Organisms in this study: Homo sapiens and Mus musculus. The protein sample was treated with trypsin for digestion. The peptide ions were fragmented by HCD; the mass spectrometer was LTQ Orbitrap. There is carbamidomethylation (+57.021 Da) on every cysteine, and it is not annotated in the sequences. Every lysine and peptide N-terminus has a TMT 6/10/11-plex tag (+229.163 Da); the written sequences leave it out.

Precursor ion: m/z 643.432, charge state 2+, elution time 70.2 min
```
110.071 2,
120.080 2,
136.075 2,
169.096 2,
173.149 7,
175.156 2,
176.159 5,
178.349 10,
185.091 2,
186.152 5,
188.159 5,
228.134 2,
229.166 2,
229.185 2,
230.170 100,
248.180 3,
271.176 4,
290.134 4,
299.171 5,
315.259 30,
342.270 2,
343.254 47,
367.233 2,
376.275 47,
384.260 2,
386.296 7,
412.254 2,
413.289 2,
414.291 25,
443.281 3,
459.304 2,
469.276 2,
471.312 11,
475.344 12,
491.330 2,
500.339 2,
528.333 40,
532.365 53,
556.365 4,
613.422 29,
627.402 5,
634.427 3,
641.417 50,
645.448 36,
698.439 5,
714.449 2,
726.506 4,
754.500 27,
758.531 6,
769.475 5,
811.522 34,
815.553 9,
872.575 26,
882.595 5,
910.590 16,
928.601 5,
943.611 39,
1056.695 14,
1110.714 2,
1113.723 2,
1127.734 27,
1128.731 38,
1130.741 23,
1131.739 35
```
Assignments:
y1 376.28
y2 475.34
y3 532.37
y4 645.45
y5 758.53
y6 815.55
y7 872.58
y8 943.61
b1 343.25
b2 414.29
b3 471.31
b4 528.33
b5 641.42
b6 754.50
b7 811.52
b8 910.59
a1 315.26
a2 386.30
a4 500.34
a5 613.42
a6 726.51
a8 882.60
parent-H2O++ 634.43
internal GGI 228.13
internal AGGI 299.17
intact tag 230.17
First choice: LAGGIIGVK
Assignment confidence: 0.99
Alternative assignments: nothing close
Modified residues: only the fixed ones
Molecular formula: C54[13C]8H110N12[15N]2O14
Monoisotopic mass: 1284.8535 Da
Matched intensity: 73%
Precursor neutral mass: 1284.849 Da
Cleavage: one end was not made by the enzyme
Residues whose order the peaks leave open: none